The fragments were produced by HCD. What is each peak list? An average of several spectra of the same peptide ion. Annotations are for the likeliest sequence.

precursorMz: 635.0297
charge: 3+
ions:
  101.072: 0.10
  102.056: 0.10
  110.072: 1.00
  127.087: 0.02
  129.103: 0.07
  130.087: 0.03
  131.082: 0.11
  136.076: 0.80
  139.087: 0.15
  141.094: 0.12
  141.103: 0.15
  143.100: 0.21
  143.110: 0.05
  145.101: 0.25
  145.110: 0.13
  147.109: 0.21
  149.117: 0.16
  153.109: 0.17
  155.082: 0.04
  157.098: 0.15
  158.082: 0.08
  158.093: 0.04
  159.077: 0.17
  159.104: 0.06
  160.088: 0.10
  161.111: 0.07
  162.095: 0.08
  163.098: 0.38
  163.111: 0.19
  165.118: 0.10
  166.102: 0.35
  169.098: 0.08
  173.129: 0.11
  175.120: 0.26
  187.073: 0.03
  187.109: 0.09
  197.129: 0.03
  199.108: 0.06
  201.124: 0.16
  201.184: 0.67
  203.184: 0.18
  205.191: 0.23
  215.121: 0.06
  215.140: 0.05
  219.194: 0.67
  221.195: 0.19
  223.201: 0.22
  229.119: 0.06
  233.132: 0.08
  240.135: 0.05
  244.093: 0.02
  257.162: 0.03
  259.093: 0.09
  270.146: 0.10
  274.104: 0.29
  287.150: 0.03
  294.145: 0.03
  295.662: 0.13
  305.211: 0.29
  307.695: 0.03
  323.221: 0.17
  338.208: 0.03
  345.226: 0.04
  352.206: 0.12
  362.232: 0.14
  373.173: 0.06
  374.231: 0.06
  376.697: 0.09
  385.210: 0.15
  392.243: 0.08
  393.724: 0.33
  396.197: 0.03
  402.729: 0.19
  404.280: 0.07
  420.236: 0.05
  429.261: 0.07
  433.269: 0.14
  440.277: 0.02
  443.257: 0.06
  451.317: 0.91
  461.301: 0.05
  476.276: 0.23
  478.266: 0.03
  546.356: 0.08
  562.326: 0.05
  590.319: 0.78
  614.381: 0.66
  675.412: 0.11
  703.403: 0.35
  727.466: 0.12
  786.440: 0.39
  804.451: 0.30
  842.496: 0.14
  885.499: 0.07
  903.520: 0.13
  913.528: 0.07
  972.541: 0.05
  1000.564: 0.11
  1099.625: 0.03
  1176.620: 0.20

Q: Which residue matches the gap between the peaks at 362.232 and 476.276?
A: The step is 114.044; asparagine (N) has residue mass 114.043 and matches it.

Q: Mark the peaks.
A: 451.317 = y1 | 136.076 = Y immonium | 590.319 = b3 | 614.381 = y2 | 786.440 = b5-H2O | 703.403 = b4 | 804.451 = b5 | 274.104 = internal SAD | 305.211 = intact tag | 476.276 = b2 | 1176.620 = b9 | 842.496 = y4 | 362.232 = b1 | 903.520 = b6 | 727.466 = y3 | 1000.564 = y6 | 675.412 = a4 | 913.528 = y5 | 885.499 = b6-H2O | 373.173 = internal VSAD | 972.541 = b7-H2O | 562.326 = a3 | 307.695 = y2++ | 1099.625 = y7

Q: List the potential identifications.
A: (itraq8)-GNNLTVSADLYK(itraq8) (99%)

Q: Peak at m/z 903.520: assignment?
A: The ion at m/z 903.520 is b6, corresponding to the first 6 residues (GNNLTV), charge 1+.